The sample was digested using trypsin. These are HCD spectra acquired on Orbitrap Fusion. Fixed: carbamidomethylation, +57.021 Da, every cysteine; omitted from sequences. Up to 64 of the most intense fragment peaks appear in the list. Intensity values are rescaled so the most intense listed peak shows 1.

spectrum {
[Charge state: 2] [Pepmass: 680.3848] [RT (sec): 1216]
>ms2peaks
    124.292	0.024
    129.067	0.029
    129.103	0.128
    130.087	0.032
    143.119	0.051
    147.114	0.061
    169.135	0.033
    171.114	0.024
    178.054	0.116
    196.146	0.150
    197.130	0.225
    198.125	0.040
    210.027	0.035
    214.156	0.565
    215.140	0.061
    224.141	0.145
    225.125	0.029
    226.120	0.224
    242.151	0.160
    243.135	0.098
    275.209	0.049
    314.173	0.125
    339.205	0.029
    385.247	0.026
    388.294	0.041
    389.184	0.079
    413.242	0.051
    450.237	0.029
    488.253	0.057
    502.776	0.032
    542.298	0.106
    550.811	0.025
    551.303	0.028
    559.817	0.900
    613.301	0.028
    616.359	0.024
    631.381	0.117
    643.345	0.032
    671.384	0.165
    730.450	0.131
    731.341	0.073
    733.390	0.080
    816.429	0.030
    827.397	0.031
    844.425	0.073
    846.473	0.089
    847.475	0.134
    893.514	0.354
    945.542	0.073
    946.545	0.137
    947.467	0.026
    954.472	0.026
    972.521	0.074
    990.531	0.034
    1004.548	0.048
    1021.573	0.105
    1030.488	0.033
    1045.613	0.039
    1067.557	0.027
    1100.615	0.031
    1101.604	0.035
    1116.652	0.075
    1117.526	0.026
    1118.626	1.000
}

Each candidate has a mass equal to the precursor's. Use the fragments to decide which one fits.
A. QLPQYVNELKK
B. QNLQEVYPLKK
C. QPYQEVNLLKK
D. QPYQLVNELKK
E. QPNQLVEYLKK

A.

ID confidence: 99%
Peak assignments: y1-H2O (129.10), y1-NH3 (130.09), y1 (147.11), int(PQ-CO) (198.13), a2 (214.16), int(EL-CO) (215.14), b2-H2O (224.14), b2-NH3 (225.13), int(PQ) (226.12), b2 (242.15), int(EL) (243.14), y2 (275.21), b3 (339.21), y3 (388.29), int(PQY) (389.18), b4-NH3 (450.24), int(PQYV) (488.25), y8-NH3(2+) (502.78), y9-H2O(2+) (550.81), y9-NH3(2+) (551.30), y9(2+) (559.82), b5-NH3 (613.30), y10(2+) (616.36), y5 (631.38), precursor-H2O(2+) (671.38), y6 (730.45), int(PQYVNE) (731.34), y7 (893.51), b8-H2O (954.47), y8-NH3 (1004.55), y8 (1021.57), b9-H2O (1067.56), y9-H2O (1100.62), y9-NH3 (1101.60), y9 (1118.63)